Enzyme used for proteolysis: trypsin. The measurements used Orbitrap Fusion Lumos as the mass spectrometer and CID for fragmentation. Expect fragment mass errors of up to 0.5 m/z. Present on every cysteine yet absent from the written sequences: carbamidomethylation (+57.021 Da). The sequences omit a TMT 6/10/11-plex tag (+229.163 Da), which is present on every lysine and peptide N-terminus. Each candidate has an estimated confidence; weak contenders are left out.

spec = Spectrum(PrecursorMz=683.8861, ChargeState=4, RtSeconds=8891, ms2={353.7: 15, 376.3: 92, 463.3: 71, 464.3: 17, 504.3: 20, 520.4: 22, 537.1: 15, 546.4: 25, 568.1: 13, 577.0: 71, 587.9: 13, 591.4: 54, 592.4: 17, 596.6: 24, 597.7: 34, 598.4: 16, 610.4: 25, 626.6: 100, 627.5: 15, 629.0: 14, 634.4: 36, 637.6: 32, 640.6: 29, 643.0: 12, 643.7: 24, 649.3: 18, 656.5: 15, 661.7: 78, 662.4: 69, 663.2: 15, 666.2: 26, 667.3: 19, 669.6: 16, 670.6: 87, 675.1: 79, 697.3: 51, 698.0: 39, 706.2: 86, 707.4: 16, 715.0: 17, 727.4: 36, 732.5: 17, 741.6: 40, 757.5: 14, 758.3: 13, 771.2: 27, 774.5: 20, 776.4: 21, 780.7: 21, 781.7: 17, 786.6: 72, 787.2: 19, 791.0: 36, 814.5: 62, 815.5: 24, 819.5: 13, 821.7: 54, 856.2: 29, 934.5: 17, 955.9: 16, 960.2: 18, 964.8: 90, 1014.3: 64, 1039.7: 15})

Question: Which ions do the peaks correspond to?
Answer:
y1: 376.3
y2: 463.3
y3: 591.4
y4(2+): 353.7
y8(2+): 546.4
y10(2+): 670.6
y12(2+): 741.6
y13(2+): 791.0
y16(2+): 960.2
b4: 656.5
b5: 727.4
b6: 814.5
b8: 1039.7
b11(2+): 661.7
b13(2+): 771.2
b14(2+): 821.7
b17(2+): 964.8
b18(2+): 1014.3
y4 or y11(2+): 706.2
y2 isotope: 464.3
y3 isotope: 592.4
b6 isotope: 815.5

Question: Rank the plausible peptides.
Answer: LEALASPQIVAAFTSQAVDQSK (99%)

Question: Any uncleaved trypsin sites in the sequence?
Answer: Count: 0.

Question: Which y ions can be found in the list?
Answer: y1, y2, y3, y4, y8, y10, y12, y13 and y16.

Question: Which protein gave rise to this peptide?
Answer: Conserved oligomeric Golgi complex subunit 7 (COG7, P83436), residues 184 to 205.

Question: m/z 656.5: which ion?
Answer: Identity of m/z 656.5: b4 - the first 4 residues (LEAL), charge 1+.